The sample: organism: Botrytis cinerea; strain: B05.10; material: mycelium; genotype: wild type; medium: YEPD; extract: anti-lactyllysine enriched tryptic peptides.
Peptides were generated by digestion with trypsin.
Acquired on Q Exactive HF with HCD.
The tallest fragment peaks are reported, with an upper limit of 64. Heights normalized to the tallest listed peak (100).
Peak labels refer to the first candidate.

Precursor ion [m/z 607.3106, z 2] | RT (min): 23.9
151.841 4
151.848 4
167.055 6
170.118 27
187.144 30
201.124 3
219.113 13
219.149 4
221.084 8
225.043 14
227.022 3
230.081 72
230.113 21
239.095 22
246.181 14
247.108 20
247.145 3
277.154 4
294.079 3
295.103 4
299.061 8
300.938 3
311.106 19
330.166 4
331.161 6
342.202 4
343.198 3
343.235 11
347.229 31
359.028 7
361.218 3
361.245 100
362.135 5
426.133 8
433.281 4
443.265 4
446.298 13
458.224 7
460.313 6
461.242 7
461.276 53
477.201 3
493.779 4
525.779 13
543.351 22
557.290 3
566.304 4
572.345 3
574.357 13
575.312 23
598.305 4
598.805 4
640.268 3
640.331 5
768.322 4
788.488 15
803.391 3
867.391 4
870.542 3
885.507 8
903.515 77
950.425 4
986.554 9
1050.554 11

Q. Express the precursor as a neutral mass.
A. Computed: 1212.607 Da. Method: (m/z − 1.00728) × 2.

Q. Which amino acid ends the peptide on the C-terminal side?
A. K (lysine).

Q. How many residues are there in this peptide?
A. The peptide is 9 residues long.

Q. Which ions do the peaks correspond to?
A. 246.181 = y2 +VK | 347.229 = y3 +T | 446.298 = y4 +V | 574.357 = y5 +Q | 788.488 = y6 +K[hydroxyisobutyryl] | 903.515 = y7 +D | 1050.554 = y8 +M[Oxidation] | 525.779 = y8 2+ | 311.106 = b2 +YM[Oxidation] | 426.133 = b3 +D | 640.268 = b4 +K[hydroxyisobutyryl] | 768.322 = b5 +Q | 867.391 = b6 +V | 885.507 = y7-H2O | 986.554 = y8-CH4SO | 493.779 = y8-CH4SO 2+ | 247.108 = b2-CH4SO | 362.135 = b3-CH4SO | 803.391 = b6-CH4SO | 950.425 = b7-H2O | 575.312 = precursor-CH4SO 2+ | 598.305 = precursor-H2O 2+ | 458.224 = int(DK[hydroxyisobutyryl]Q) | 477.201 = int(M[Oxidation]DK[hydroxyisobutyryl]) | 557.290 = int(DK[hydroxyisobutyryl]QV) | 598.805 = precursor-H2O 2+ 13C

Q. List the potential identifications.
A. {"YM[Oxidation]DK[hydroxyisobutyryl]QVTVK": "probable"}

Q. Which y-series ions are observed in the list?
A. y2, y3, y4, y5, y6, y7 and y8.